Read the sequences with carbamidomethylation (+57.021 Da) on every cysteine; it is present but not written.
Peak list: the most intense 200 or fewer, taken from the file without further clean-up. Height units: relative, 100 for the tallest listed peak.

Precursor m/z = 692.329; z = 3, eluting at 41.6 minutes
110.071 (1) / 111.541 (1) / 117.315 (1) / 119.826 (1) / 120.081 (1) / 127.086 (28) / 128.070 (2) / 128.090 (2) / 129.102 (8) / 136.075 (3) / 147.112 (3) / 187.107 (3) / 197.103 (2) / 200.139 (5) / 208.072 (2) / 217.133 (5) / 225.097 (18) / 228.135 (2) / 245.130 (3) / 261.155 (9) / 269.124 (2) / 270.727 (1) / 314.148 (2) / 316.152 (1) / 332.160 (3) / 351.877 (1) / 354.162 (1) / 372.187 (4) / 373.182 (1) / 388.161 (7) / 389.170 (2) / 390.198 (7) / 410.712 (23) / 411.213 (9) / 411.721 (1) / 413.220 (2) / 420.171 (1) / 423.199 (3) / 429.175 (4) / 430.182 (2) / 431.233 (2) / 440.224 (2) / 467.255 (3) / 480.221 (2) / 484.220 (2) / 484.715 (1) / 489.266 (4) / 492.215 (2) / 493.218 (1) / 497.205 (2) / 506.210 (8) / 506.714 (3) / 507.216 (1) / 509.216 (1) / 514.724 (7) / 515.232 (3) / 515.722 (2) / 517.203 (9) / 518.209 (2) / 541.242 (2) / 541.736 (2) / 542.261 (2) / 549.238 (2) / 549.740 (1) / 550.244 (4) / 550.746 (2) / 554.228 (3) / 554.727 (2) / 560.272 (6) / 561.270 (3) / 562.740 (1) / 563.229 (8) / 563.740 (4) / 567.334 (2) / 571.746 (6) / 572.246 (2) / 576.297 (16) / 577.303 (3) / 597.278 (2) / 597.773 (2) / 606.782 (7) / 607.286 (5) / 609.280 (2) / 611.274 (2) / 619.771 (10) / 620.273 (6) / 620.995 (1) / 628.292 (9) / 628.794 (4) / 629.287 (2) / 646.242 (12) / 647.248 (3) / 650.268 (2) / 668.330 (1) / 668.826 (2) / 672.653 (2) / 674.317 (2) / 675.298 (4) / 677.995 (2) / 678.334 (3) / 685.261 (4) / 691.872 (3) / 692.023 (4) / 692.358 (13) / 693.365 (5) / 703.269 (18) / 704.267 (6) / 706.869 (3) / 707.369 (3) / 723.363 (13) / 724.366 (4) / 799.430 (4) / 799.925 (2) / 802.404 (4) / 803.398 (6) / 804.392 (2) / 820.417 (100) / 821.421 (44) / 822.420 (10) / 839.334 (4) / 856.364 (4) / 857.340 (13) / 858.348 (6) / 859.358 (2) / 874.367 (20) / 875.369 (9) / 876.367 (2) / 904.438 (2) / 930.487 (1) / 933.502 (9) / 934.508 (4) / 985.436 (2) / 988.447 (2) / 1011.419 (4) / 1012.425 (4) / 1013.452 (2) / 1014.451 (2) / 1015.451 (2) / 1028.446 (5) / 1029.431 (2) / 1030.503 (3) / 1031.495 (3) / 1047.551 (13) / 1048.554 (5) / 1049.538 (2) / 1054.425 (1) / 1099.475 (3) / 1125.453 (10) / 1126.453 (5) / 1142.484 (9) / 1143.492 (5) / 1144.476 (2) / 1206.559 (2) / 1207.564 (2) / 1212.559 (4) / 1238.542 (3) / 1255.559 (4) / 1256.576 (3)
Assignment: SHYEEGPGK(+43.01)NLPFSVENK, very likely
Modifications: carbamylation on K9
Chemical formula: C91H135N25O31
Share of listed intensity explained: 69%
Bond coverage: 15 of 17
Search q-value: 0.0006
Protein: Cytochrome c oxidase subunit 7C, mitochondrial (COX7C, P15954)
Protein positions: 17-34
Stretches of unproven order: S1-H2, P7-G8
What each peak is: imm(H) 110.071 | imm(F) 120.081 | y1-H2O 129.102 | imm(Y) 136.075 | y1 147.112 | int. SV 187.107 | a2 197.103 | int. NL-CO 200.139 | int. PF-CO 217.133 | b2 225.097 | int. NL 228.135 | int. PF 245.130 | y2 261.155 | int. PFS-H2O 314.148 | int. SVE 316.152 | int. PFS 332.160 | y3-H2O 372.187 | b3 388.161 | y3 390.198 | y7^2+ 410.712 | y7^2+ iso1 411.213 | b8-H2O^2+ 420.171 | b8^2+ 429.175 | int. PGK(+43.01)N 440.224 | y8^2+ 467.255 | y4 489.266 | b9-NH3^2+ 506.210 | b9-NH3^2+ iso1 506.714 | b9-NH3^2+ iso2 507.216 | b9^2+ 514.724 | b4 517.203 | b4 iso1 518.209 | int. PFSVE 560.272 | int. PFSVE iso1 561.270 | b10-H2O^2+ 562.740 | b10-NH3^2+ 563.229 | b10^2+ 571.746 | b10^2+ iso1 572.246 | y5 576.297 | y5 iso1 577.303 | b11-NH3^2+ 619.771 | b11-NH3^2+ iso1 620.273 | b11^2+ 628.292 | b11^2+ iso1 628.794 | b5 646.242 | b5 iso1 647.248 | int. PFSVEN 674.317 | b6-H2O 685.261 | b6 703.269 | b6 iso1 704.267 | y6 723.363 | y6 iso1 724.366 | y7-H2O 802.404 | y7-NH3 803.398 | y7 820.417 | y7 iso1 821.421 | y7 iso2 822.420 | b8-H2O 839.334 | b8 857.340 | b8 iso1 858.348 | b8 iso2 859.358 | y8 933.502 | y8 iso1 934.508 | b9-NH3 1011.419 | b9-NH3 iso1 1012.425 | b9 1028.446 | y9 1047.551 | y9 iso1 1048.554 | b10-NH3 1125.453 | b10-NH3 iso1 1126.453 | b10 1142.484 | b10 iso1 1143.492 | b11-NH3 1238.542 | b11 1255.559

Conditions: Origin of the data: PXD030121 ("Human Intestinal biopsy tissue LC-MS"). Organism(s): Homo sapiens. Biopsy ground in liquid nitrogen, TCA/acetone precipitation, urea solubilisation, reduction/alkylation, trypsin digestion; EASY-nLC 1200 nanoflow LC, Orbitrap Exploris 480, label-free. Recorded for this sample: material: colon biopsy tissue; clinical group: severe ulcerative colitis; treatment: none (no infliximab history). The proteins were cleaved with trypsin. Instrument: Orbitrap Exploris 480; fragmentation: HCD.